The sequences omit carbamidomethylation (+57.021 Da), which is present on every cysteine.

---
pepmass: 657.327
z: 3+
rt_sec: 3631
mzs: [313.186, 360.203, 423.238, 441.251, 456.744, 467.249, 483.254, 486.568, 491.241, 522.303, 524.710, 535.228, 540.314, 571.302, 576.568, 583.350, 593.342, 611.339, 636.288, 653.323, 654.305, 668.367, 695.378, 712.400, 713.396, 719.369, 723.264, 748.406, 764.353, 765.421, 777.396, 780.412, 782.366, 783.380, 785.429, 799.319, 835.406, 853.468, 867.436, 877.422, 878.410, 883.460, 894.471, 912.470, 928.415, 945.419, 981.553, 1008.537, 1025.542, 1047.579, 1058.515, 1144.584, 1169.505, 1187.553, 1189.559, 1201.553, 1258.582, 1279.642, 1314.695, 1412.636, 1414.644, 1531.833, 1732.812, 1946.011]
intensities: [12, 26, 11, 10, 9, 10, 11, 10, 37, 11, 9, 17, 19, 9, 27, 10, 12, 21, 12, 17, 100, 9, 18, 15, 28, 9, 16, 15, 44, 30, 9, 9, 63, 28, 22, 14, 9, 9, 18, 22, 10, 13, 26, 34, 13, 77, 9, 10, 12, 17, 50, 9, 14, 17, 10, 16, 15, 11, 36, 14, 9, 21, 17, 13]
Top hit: QIAQVATAELYQYDQTK
Certainty: near certain, 99%
Runners-up: none
Mods: none
Molecular formula: C87H136N22O30
Monoisotopic mass: 1968.9793 Da
Explained intensity: 53%
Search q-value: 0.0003
Stretches of unproven order: Q1-A3, D14-K17
Ions assigned:
654.305,y5
945.419,y7
782.366,y6
1058.515,y8
764.353,y6-H2O
491.241,y4
912.470,b9
765.421,b8-H2O
894.471,b9-H2O
611.339,b6
540.314,b5
695.378,b7-NH3
1187.553,y9
712.400,b7
1258.582,y10
928.415,y7-NH3
313.186,b3
636.288,y5-H2O
593.342,b6-H2O
423.238,b4-H2O
522.303,b5-H2O
1008.537,b10-NH3
583.350,a6
441.251,b4

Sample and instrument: The digest was prepared with trypsin. Instrument | timsTOF Pro.